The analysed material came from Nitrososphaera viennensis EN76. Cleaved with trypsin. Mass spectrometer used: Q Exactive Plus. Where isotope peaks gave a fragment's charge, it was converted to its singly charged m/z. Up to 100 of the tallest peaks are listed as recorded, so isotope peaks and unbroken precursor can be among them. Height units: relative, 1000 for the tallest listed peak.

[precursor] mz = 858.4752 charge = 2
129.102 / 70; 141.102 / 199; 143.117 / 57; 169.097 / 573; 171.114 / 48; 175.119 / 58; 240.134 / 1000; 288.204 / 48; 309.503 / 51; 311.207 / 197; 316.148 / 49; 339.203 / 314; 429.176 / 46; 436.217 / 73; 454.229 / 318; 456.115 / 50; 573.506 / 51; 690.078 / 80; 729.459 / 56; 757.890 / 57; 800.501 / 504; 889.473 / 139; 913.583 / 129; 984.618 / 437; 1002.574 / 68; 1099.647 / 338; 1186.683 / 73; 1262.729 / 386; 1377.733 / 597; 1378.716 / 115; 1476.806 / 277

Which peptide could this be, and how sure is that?
PAAVDYDAIANILTLR
Confidence: very likely, 90%

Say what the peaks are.
141.102	a2
143.117	internal AV-CO
169.097	b2
171.114	internal AV
175.119	y1
240.134	b3
288.204	y2
311.207	a4
339.203	b4
436.217	b5-H2O
454.229	b5
729.459	y6
800.501	y7
913.583	y8
984.618	y9
1099.647	y10
1377.733	y12
1476.806	y13

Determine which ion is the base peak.
That peak, m/z 240.134, is b3: the first 3 residues (PAA), charge 1+.

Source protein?
Putative asparagine synthase (asnB, A0A060HHQ4), residues 2 to 17.